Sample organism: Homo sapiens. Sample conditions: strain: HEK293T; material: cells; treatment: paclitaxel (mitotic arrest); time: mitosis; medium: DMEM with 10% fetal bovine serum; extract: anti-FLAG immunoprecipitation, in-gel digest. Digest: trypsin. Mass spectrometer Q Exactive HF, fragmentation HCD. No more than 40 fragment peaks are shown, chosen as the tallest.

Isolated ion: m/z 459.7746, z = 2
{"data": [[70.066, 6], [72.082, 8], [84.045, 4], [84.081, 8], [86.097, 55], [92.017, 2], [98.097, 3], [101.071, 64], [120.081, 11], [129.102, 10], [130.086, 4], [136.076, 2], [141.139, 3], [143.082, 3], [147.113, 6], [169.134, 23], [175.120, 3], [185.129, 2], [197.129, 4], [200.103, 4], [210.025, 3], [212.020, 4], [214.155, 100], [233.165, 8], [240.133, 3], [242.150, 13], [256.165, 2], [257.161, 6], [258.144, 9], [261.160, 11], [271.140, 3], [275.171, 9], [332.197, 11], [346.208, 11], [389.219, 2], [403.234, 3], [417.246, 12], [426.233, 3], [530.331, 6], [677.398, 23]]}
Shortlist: {"[+57.0215]-AIFLAAQK": "more likely than not, 70%", "something else": "less likely, 30%"}
Labelled peaks: a2 214.16, a1 101.07, L/I immonium 86.10, y6 677.40, b2 242.15, y4 417.25, internal FLA 332.20, y3 346.21, F immonium 120.08, internal IF 261.16, y1-H2O 129.10, y2-NH3 258.14, y2 275.17, internal IF-CO 233.17, K-NH3 immonium 84.08, y1 147.11, y2-H2O 257.16, y5 530.33, internal AQ 200.10, y1-NH3 130.09, Q-NH3 immonium 84.05, internal FLAA 403.23, internal AAQ 271.14, internal AA 143.08, b3 389.22, internal LAA 256.17, internal LA 185.13